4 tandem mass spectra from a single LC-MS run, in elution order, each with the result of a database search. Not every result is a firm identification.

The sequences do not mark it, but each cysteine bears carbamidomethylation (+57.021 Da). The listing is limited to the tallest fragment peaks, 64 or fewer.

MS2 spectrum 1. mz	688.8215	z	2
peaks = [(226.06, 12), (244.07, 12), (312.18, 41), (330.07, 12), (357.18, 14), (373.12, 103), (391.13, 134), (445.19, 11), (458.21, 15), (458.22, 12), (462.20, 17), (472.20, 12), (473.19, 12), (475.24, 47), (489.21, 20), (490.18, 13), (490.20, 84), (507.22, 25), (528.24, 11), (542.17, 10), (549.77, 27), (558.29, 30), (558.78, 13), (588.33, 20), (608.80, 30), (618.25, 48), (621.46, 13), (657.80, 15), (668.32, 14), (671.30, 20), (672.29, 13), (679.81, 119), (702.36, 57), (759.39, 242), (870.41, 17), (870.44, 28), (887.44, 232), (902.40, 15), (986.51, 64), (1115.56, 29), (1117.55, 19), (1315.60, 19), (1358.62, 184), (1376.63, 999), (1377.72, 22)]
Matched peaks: 312.18 y(2), 475.24 y(3), 588.33 y(4), 702.36 y(5), 759.39 y(6), 887.44 y(7), 986.51 y(8), 1115.56 y(9), 558.29 y(9)(2+), 608.80 y(10)(2+), 391.13 b(3), 490.20 b(4), 618.25 b(5), 902.40 b(8), 458.22 y(3)-17, 870.41 y(7)-17, 549.77 y(9)-17(2+), 244.07 b(2)-18, 373.12 b(3)-18, 679.81 prec-18(2+), 1376.63 prec, 357.18 internal-EVQ
Putative peptide: CTEVQGNLYHR
Estimated confidence: near certain, 99%
Mods: only the fixed ones | Protein match: UDP-galactopyranose mutase (Amuc_1072, B2UR13) | Location: 42-52 | Taxon: Akkermansia muciniphila

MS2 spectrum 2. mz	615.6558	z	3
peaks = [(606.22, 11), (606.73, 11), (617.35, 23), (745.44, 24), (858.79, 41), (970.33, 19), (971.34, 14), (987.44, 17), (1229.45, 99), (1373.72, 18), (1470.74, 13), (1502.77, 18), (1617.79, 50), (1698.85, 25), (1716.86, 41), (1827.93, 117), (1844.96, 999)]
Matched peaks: 617.35 y(5), 745.44 y(6), 1373.72 y(12), 1502.77 y(13), 1617.79 y(14), 1716.86 y(15), 987.44 b(9), 1470.74 b(13), 1698.85 b(15), 1844.96 prec
Putative peptide: KVDEASQNDIKLELDK
Estimated confidence: very likely, 90%
Mods: none | Protein match: Inositol-1-monophosphatase (Amuc_1242, B2URI2) | Location: 30-45 | Taxon: Akkermansia muciniphila

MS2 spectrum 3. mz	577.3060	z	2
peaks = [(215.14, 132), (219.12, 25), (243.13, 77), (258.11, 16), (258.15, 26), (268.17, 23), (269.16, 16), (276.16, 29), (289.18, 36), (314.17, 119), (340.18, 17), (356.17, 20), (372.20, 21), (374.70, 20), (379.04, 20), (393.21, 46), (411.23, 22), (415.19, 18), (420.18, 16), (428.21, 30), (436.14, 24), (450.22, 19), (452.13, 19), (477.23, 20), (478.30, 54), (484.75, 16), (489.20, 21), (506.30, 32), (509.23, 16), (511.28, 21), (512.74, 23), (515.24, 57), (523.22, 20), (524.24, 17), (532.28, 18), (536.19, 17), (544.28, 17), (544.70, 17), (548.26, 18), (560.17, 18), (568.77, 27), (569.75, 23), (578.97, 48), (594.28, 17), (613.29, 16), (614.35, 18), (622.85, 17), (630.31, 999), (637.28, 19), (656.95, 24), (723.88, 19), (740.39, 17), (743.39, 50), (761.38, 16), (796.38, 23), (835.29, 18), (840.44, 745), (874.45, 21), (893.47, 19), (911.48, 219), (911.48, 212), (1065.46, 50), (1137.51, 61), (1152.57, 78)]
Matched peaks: 276.16 y(2), 630.31 y(5), 743.39 y(6), 372.20 y(6)(2+), 840.44 y(7), 911.48 y(8), 243.13 b(2), 314.17 b(3), 411.23 b(4), 258.15 y(2)-18, 515.24 y(4)-18, 613.29 y(5)-17, 893.47 y(8)-18, 393.21 b(4)-18, 506.30 b(5)-18, 258.11 internal-EQ
Putative peptide: ELAPIPEQEK
Estimated confidence: near certain, 99%
Mods: none | Protein match: Uncharacterized protein (Amuc_1704, B2UMG6) | Location: 411-420 | Taxon: Akkermansia muciniphila

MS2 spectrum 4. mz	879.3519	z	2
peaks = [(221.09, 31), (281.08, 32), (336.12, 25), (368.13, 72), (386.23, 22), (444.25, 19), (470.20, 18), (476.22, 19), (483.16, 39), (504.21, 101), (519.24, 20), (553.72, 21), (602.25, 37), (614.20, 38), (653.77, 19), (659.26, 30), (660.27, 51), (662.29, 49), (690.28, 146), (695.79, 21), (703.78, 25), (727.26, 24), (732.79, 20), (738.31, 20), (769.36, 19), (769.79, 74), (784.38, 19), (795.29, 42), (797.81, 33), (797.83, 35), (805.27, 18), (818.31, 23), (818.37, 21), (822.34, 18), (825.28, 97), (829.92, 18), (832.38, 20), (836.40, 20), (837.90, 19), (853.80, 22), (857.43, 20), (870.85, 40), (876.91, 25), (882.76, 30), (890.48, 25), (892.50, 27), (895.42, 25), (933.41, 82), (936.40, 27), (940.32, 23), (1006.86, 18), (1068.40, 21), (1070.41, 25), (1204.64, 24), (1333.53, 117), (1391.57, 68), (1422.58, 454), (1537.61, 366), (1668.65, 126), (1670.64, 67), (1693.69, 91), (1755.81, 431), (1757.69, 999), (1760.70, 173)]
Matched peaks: 368.13 y(3), 483.16 y(4), 614.20 y(5), 825.28 y(7), 940.32 y(8), 1068.40 y(9), 1422.58 y(12), 1537.61 y(13), 221.09 b(2), 336.12 b(3), 504.21 b(5), 690.28 b(6), 818.37 b(7), 933.41 b(8), 695.79 b(12)(2+), 1668.65 b(14), 662.29 a(6), 870.85 prec-17(2+), 1757.69 prec, 470.20 internal-DPAW
Putative peptide: GYDPAWKDPNMDMM[Oxidation]A
Estimated confidence: toss-up, 55%
Could also be: GYDPAWKDPNMDM[Oxidation]MA [toss-up, 40%]
Protein match: XRE family transcriptional regulator (Amuc_0572, B2UPD2) | Location: 95-109 | Taxon: Akkermansia muciniphila

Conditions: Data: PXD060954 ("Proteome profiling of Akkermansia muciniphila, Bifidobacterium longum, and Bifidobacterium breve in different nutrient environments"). Material from Akkermansia muciniphila ATCC BAA-835 was analysed. The peptides result from digestion with trypsin. The experiment used timsTOF Pro as its mass spectrometer.